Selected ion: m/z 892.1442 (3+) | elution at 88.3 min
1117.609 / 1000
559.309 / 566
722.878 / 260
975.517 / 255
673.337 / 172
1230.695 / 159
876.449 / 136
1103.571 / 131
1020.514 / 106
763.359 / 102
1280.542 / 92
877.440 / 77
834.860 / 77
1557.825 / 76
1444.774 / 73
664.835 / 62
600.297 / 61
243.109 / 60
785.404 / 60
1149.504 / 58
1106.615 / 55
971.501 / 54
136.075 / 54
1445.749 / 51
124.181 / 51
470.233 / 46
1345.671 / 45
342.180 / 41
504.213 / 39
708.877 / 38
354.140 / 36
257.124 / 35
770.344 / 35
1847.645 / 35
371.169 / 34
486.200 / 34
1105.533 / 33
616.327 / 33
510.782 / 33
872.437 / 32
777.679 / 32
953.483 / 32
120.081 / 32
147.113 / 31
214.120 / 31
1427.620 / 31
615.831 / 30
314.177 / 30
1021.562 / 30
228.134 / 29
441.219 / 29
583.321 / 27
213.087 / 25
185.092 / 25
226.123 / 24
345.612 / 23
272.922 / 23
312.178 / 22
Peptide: KDQVEYLVQQNVIPPFCNLLSVK
Est. probability: 90%
Formula: C122H196N30O35S
Calculated monoisotopic mass: 2673.4200 Da
Precursor mass error: -3.5 ppm
Share of listed intensity explained: 71%
Bond coverage: 11 of 22
Protein: Importin subunit alpha-4 (Kpna3, O35344)
Protein positions: 401-423
Protein's organism: Mus musculus
Precursor neutral mass: 2673.411 Da
Residues the ladder does not order: K1-E5, P15-V22
Marked peaks:
- y10, 1117.61
- y10(2+), 559.31
- b12(2+), 722.88
- b8, 975.52
- b11(2+), 673.34
- y11, 1230.70
- b7, 876.45
- b9, 1103.57
- b6, 763.36
- b13, 1557.83
- b11-17(2+), 664.84
- b5, 600.30
- int QN, 243.11
- imm(Y), 136.08
- int VQQN, 470.23
- b11, 1345.67
- int QNV, 342.18
- int QQ, 257.12
- int QQN, 371.17
- b10(2+), 616.33
- y9(2+), 510.78
- imm(F), 120.08
- y1, 147.11
- int NV, 214.12
- int QV, 228.13

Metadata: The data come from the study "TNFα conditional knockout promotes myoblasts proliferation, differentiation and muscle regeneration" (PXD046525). The sample under study is from Mus musculus. The sample: material: primary myoblasts; genotype: floxed control (Tnf flox); time: 2 days differentiation; extract: cytoplasmic protein fraction. The peptides result from digestion with trypsin. MS instrument: Orbitrap Exploris 480 | fragmentation: HCD.